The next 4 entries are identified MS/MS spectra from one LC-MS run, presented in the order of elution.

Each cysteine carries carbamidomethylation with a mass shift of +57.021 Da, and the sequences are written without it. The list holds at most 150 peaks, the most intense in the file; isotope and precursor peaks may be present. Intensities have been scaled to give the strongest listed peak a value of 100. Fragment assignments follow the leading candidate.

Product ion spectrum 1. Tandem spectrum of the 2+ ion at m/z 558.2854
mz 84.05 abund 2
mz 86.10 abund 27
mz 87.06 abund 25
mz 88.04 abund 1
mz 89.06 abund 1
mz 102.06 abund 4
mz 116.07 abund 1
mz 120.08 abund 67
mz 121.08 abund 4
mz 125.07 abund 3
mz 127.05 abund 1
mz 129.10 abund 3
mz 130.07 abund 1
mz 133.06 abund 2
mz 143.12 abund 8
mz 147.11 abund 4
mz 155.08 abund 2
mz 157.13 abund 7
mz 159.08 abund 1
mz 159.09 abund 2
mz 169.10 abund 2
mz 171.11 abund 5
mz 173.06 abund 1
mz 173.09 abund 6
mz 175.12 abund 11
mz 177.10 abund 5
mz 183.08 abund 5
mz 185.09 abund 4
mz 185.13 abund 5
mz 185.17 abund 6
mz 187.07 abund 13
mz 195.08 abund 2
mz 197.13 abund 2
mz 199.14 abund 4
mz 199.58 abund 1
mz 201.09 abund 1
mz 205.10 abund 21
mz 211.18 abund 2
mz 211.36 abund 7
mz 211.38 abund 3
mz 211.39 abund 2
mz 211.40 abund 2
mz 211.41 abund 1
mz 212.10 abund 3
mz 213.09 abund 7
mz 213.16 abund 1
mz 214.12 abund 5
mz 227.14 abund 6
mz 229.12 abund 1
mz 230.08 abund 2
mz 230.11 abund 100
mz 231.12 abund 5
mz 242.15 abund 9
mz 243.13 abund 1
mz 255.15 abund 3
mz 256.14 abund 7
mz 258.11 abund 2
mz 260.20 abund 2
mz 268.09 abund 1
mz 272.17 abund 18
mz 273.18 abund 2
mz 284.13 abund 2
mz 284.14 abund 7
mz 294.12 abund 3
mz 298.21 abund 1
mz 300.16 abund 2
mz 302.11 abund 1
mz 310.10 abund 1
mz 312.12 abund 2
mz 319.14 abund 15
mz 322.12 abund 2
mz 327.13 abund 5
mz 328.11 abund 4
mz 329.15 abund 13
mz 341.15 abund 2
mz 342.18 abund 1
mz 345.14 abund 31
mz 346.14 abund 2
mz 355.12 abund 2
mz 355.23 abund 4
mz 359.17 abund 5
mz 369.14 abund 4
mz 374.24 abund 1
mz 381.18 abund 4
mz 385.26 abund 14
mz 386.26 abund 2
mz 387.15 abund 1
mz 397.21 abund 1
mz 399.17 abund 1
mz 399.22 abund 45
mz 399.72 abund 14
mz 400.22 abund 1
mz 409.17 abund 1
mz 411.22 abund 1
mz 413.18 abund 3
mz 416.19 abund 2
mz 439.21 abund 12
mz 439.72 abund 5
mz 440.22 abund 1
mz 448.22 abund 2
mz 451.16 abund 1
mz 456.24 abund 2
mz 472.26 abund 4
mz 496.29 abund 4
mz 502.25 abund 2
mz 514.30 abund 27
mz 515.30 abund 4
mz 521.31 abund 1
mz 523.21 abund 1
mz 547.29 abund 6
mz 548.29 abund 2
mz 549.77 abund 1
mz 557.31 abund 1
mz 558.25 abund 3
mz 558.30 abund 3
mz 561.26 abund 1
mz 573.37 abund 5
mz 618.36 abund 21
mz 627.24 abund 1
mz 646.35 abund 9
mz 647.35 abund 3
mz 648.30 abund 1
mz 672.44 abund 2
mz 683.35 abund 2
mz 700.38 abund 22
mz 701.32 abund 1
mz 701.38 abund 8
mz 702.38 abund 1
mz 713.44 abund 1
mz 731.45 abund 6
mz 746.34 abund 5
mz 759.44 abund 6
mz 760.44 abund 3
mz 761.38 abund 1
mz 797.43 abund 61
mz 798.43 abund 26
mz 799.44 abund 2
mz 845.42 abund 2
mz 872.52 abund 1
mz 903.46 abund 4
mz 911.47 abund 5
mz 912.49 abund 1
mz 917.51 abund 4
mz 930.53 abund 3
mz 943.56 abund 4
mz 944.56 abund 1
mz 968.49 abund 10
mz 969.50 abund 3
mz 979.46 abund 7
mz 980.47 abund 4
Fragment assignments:
y1 175.12
y2 272.17
y3 385.26
y4 514.30
y5 700.38
y6 797.43
y6²⁺ 399.22
y7 911.47
y7²⁺ 456.24
y8 968.49
b2 205.10
b3 319.14
b4 416.19
y2-NH3 255.15
y4-H2O 496.29
y5-NH3 683.35
y5-NH3²⁺ 342.18
b3-NH3 302.11
a2 177.10
precursor-NH3²⁺ 549.77
int NP 212.10
int EI 243.13
int PW-CO 256.14
int PW 284.14
int PWE 413.18
imm E-H2O 84.05
imm L/I 86.10
imm N 87.06
imm E 102.06
imm F 120.08
imm W 159.09
imm F iso1 121.08
y2 iso1 273.18
y3 iso1 386.26
y6²⁺ iso1 399.72
y6²⁺ iso2 400.22
y4 iso1 515.30
y5 iso1 701.38
y5 iso2 702.38
y6 iso1 798.43
y6 iso2 799.44
y8 iso1 969.50
Suggested sequence: FGNPWEIPR
P(correct): 99%
Chemical formula: C53H74N14O13
Theoretical neutral mass: 1114.5560 Da
Bond coverage: 8 of 8
Source protein: Alpha-1,4 glucan phosphorylase (glgP, P73546)
Protein's organism: Synechocystis sp.
Likely also present: AVALLVVTGDR, 2+, precursor 557.33. Ions: b2 171.11, b3 242.15, b4 355.23, y4 448.22, y5 547.29, y6 646.35, y7 759.44, y8 872.52, y9 943.56

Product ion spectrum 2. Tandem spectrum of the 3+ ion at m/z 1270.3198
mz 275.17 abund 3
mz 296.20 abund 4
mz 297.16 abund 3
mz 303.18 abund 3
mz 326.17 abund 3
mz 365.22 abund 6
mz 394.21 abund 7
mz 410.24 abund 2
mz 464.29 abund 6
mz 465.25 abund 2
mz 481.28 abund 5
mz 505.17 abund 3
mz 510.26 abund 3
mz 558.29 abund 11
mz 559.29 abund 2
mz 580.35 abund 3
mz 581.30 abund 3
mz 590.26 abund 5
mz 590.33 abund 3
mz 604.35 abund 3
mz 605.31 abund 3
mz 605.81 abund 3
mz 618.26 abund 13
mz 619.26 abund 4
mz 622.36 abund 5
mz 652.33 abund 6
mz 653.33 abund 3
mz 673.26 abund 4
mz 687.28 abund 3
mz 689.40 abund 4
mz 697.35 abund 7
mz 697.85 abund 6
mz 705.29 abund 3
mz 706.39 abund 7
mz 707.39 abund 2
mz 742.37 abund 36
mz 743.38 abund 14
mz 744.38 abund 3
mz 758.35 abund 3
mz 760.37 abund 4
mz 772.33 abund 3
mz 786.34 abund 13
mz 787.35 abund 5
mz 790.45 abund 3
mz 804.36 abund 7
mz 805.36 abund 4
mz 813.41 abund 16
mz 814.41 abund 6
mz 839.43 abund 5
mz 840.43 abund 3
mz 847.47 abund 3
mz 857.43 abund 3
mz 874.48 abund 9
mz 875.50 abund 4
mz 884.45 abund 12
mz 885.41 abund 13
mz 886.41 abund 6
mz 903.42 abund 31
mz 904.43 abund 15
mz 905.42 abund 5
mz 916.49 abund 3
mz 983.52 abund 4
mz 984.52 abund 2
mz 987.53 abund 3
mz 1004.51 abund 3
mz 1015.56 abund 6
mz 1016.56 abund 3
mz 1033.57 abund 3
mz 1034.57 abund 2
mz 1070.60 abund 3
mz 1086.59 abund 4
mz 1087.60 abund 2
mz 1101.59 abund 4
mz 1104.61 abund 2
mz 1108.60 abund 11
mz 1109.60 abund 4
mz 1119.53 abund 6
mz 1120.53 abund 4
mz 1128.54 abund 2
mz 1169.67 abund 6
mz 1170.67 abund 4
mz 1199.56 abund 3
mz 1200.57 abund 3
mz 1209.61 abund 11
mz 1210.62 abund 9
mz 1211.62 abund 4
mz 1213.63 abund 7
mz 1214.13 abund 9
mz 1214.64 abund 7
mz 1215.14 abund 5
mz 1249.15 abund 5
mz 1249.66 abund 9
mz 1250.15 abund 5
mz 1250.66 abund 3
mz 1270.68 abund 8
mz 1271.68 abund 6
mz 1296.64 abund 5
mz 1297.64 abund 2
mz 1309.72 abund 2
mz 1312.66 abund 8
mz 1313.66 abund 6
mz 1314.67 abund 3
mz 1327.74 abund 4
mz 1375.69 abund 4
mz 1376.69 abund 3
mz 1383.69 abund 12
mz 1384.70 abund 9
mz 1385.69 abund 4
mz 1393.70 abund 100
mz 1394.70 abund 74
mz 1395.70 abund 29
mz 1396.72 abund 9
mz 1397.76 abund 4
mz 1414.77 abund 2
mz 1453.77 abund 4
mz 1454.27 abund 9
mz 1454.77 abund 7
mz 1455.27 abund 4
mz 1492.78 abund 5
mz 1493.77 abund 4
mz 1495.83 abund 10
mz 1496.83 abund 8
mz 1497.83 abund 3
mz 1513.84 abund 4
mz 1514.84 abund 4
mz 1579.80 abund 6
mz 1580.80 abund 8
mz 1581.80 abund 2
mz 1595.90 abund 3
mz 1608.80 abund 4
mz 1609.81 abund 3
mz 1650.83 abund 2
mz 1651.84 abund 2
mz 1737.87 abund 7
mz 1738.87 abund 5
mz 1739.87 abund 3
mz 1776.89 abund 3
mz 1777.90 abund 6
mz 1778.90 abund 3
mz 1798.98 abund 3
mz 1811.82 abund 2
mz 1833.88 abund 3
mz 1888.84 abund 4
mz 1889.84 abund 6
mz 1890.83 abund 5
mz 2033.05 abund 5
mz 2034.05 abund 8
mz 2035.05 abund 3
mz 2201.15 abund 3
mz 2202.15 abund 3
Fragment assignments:
y2 275.17
y5 558.29
y7 742.37
y8 813.41
y9 884.45
y10 983.52
y12 1209.61
y12²⁺ 605.31
y13 1296.64
y14 1393.70
y14²⁺ 697.35
y15 1492.78
y16 1579.80
y17 1650.83
y18 1737.87
y21 2033.05
y23 2201.15
y25²⁺ 1213.63
y26²⁺ 1249.15
y30²⁺ 1453.77
b6 505.17
b7 618.26
b8 705.29
b9 804.36
b10 903.42
b12 1128.54
b14 1312.66
b15 1383.69
b17 1608.80
b19 1776.89
y14-H2O 1375.69
b8-H2O 687.28
b9-H2O 786.34
b10-CH4SO 839.43
b10-H2O 885.41
a7 590.26
int VVP 296.20
int PQA 297.16
int PEV 326.17
int PAPV 365.22
int APQP 394.21
int PQAI 410.24
int PAPVV 464.29
int PQAIA 481.28
int PSPEV 510.26
int PSPEVA 581.30
int PQPAPV 590.33
y5 iso1 559.29
y12²⁺ iso1 605.81
b7 iso1 619.26
y14²⁺ iso1 697.85
y7 iso1 743.38
y7 iso2 744.38
b9-H2O iso1 787.35
b9 iso1 805.36
y8 iso1 814.41
b10-CH4SO iso1 840.43
b10-H2O iso1 886.41
b10 iso1 904.43
y10 iso1 984.52
y12 iso1 1210.62
y12 iso2 1211.62
y25²⁺ iso1 1214.13
y25²⁺ iso2 1214.64
y25²⁺ iso3 1215.14
y26²⁺ iso1 1249.66
y26²⁺ iso2 1250.15
y26²⁺ iso3 1250.66
y13 iso1 1297.64
b14 iso1 1313.66
b14 iso2 1314.67
y14-H2O iso1 1376.69
b15 iso1 1384.70
b15 iso2 1385.69
y14 iso1 1394.70
y14 iso2 1395.70
y14 iso3 1396.72
y30²⁺ iso1 1454.27
y30²⁺ iso2 1454.77
y30²⁺ iso3 1455.27
y15 iso1 1493.77
y16 iso1 1580.80
y16 iso2 1581.80
b17 iso1 1609.81
y17 iso1 1651.84
y18 iso1 1738.87
y18 iso2 1739.87
b19 iso1 1777.90
b19 iso2 1778.90
y21 iso1 2034.05
y21 iso2 2035.05
y23 iso1 2202.15
Suggested sequence: DGM(+15.99)AGGISVVPQAIAPQPAPVVSASVPSPEVAAPSPADQK
P(correct): 99%
Chemical formula: C166H270N44O56S
Theoretical neutral mass: 3807.9353 Da
Bond coverage: 23 of 39
Source protein: Biotin carboxyl carrier protein of acetyl-CoA carboxylase (accB, Q55120)
Protein's organism: Synechocystis sp.

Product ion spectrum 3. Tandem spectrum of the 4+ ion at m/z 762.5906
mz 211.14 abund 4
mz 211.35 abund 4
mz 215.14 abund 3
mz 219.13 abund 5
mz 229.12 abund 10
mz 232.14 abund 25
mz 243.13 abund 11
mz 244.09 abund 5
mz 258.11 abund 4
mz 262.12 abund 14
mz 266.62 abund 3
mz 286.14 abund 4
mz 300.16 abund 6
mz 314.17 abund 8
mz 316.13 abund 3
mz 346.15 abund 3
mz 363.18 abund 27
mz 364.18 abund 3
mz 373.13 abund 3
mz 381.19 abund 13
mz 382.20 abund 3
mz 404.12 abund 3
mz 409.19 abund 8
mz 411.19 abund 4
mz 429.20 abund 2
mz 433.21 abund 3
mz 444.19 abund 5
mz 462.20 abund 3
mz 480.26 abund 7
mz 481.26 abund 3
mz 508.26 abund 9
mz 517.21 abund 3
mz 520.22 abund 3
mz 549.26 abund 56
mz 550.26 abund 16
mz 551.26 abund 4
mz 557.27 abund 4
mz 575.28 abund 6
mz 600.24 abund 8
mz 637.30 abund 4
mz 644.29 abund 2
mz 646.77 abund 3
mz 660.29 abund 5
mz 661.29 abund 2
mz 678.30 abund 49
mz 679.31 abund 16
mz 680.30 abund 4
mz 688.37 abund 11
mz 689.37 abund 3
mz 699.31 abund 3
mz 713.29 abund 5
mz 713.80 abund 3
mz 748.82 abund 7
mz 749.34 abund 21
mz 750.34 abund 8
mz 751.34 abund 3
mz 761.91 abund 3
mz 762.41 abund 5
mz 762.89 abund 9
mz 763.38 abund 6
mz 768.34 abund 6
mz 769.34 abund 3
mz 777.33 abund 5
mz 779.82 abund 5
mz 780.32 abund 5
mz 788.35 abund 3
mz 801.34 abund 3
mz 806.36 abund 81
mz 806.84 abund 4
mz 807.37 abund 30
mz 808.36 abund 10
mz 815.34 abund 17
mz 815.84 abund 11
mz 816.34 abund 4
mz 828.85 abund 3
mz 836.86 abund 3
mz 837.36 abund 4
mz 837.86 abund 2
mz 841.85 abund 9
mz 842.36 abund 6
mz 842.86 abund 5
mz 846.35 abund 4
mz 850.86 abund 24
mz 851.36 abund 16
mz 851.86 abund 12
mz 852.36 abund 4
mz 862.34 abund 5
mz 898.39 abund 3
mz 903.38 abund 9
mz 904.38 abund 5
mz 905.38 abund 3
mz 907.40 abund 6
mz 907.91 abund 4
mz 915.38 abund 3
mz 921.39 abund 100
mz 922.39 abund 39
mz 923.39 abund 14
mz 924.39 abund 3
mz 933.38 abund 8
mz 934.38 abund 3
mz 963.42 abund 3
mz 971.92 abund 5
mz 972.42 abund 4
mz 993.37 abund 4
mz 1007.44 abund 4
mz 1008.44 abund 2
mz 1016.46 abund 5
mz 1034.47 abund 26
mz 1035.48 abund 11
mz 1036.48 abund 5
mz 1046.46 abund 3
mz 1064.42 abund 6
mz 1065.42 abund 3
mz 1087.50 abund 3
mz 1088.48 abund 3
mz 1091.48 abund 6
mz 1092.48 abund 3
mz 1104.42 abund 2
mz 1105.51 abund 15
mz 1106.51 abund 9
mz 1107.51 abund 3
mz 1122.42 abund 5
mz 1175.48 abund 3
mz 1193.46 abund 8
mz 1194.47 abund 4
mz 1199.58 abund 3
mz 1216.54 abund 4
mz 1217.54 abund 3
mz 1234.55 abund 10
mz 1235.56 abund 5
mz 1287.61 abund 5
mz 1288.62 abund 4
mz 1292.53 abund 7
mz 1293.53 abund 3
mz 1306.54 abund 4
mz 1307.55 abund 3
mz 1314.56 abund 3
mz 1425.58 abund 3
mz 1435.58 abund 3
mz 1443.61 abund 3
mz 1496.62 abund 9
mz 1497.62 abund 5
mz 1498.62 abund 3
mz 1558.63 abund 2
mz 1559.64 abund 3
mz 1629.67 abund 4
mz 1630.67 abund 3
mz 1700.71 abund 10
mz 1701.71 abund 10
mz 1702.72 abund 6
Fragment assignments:
y2 232.14
y3 363.18
y4 549.26
y5 678.30
y6 749.34
y7 806.36
y8 921.39
y9 1034.47
y10 1105.51
y11 1234.55
b3 262.12
b4 409.19
b5 508.26
b6 637.30
b7 768.34
b12 1314.56
b13 1443.61
b14 1558.63
b14²⁺ 779.82
b15 1629.67
b15²⁺ 815.34
b16 1700.71
b16²⁺ 850.86
b17²⁺ 907.40
b18²⁺ 971.92
b19²⁺ 1007.44
y3-NH3 346.15
y4-NH3²⁺ 266.62
y5-H2O 660.29
y7-H2O 788.35
y8-H2O 903.38
y9-H2O 1016.46
y10-H2O 1087.50
y10-NH3 1088.48
y11-H2O 1216.54
b8-H2O 837.36
b16-H2O²⁺ 841.85
b17-H2O²⁺ 898.39
a4 381.19
a5 480.26
int IE-CO 215.14
int VE 229.12
int IE 243.13
int DGA 244.09
int DAA 258.11
int LDG 286.14
int ALD 300.16
int AIE 314.17
int EW 316.13
int DGAE 373.13
int EALD 429.20
int GFVE 433.21
int GAEW 444.19
y3 iso1 364.18
a4 iso1 382.20
a5 iso1 481.26
y4 iso1 550.26
y4 iso2 551.26
y5-H2O iso1 661.29
y5 iso1 679.31
y5 iso2 680.30
y6 iso1 750.34
y6 iso2 751.34
b7 iso1 769.34
b14²⁺ iso1 780.32
y7 iso1 807.37
y7 iso2 808.36
b15²⁺ iso1 815.84
b15²⁺ iso2 816.34
b16-H2O²⁺ iso1 842.36
b16-H2O²⁺ iso2 842.86
b16²⁺ iso1 851.36
b16²⁺ iso2 851.86
b16²⁺ iso3 852.36
y8-H2O iso1 904.38
y8-H2O iso2 905.38
b17²⁺ iso1 907.91
y8 iso1 922.39
y8 iso2 923.39
y8 iso3 924.39
b18²⁺ iso1 972.42
y9 iso1 1035.48
y9 iso2 1036.48
y10 iso1 1106.51
y10 iso2 1107.51
y11-H2O iso1 1217.54
y11 iso1 1235.56
b14 iso1 1559.64
b15 iso1 1630.67
b16 iso1 1701.71
b16 iso2 1702.72
Suggested sequence: GFGFVEMSSDKEEDAAIEALDGAEWMGR
P(correct): 99%
Chemical formula: C131H195N33O47S2
Theoretical neutral mass: 3046.3325 Da
Bond coverage: 20 of 27
Source protein: RNA-binding protein (ssr1480, P73557)
Protein's organism: Synechocystis sp.

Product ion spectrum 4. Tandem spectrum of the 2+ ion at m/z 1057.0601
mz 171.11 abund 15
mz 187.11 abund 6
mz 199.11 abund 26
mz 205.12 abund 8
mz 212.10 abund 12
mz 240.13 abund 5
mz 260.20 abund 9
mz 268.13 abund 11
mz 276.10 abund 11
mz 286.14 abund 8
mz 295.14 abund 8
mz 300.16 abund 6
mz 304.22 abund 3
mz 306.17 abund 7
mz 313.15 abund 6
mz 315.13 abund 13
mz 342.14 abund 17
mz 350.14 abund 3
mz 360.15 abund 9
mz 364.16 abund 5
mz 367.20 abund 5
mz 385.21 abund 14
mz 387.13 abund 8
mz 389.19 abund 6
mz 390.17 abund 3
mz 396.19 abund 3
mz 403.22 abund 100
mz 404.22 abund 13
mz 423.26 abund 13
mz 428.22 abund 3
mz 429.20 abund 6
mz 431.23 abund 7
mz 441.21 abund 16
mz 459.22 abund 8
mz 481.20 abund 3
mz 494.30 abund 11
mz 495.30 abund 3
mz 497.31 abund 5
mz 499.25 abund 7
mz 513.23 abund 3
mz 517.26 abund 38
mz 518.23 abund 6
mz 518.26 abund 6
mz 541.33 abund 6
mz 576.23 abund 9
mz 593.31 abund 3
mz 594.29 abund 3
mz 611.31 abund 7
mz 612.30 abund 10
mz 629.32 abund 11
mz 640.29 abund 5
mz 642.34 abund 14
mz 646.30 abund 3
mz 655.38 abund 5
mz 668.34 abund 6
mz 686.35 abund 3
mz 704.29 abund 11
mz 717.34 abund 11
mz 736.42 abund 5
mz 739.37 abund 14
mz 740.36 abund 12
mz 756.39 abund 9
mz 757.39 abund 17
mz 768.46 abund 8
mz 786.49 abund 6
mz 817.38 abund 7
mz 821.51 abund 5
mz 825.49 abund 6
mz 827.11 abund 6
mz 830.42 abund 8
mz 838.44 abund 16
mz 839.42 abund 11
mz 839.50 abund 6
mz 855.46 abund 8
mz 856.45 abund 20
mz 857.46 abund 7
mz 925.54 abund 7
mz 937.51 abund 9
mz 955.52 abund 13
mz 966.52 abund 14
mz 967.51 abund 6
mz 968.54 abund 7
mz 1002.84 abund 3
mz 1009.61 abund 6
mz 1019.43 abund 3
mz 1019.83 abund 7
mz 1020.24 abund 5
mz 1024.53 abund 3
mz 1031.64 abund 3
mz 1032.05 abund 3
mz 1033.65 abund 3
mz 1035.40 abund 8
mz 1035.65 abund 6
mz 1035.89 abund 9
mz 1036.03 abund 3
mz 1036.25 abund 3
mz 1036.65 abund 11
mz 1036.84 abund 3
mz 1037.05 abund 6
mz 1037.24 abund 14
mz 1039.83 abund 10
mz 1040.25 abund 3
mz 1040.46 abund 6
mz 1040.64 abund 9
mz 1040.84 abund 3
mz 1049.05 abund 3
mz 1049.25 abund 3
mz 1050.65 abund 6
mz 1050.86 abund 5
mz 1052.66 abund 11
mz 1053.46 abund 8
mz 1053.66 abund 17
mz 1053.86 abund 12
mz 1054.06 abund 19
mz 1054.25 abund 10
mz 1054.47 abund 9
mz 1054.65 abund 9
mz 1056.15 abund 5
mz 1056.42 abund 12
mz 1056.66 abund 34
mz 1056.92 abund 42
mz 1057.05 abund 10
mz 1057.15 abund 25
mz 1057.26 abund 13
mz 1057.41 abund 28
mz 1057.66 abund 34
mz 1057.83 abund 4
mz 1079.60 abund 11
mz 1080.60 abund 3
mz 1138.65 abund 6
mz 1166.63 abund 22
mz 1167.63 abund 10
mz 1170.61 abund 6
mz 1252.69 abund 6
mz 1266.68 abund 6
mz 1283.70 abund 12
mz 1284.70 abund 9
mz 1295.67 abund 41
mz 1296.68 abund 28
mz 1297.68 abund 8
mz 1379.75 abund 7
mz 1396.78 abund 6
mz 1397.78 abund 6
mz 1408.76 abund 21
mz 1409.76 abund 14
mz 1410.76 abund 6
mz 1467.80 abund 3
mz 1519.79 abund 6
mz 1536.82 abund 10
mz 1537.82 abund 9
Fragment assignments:
y2 205.12
y3 306.17
y4 403.22
y5 517.26
y6 646.30
y7 717.34
y8 830.42
b4 360.15
b5 459.22
b7 629.32
b8 686.35
b9 757.39
b10 856.45
b11 955.52
b13 1170.61
b14 1283.70
b15 1396.78
y2-H2O 187.11
y4-H2O 385.21
y5-H2O 499.25
b4-H2O 342.14
b5-H2O 441.21
b7-H2O 611.31
b7-NH3 612.30
b8-H2O 668.34
b9-H2O 739.37
b9-NH3 740.36
b10-H2O 838.44
b10-NH3 839.42
b11-H2O 937.51
b14-NH3 1266.68
b15-NH3 1379.75
a5 431.23
int PTS-H2O 268.13
int PTS 286.14
int NPT-H2O 295.14
int NPT 313.15
int AEN 315.13
int LAEN 428.22
y4 iso1 404.22
y5 iso1 518.26
b10 iso1 857.46
b14 iso1 1284.70
b15 iso1 1397.78
Suggested sequence: ASNSVGLGAVVSQLLAENPTSV
P(correct): 99%
Chemical formula: C90H153N25O33
Theoretical neutral mass: 2112.1063 Da
Bond coverage: 15 of 21
Source protein: UDP-N-acetylmuramoyl-tripeptide--D-alanyl-D-alanine ligase (murF, P45450)
Protein's organism: Synechocystis sp.

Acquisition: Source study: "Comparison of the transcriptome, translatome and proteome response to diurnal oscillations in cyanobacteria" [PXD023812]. The biological material was derived from Synechocystis sp. PCC 6803 substr. GT-I. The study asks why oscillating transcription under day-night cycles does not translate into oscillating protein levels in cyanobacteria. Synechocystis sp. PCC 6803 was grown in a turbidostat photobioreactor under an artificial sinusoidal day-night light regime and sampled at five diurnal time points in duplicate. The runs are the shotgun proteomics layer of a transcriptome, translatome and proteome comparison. Sample conditions: strain: PCC 6803 substrain GT-I; material: cells; medium: BG-11; setting: turbidostat photobioreactor, artificial day-night light regime, 7% CO2. The proteins were cleaved with trypsin. The peptide ions were fragmented by HCD; the mass spectrometer was Q Exactive HF.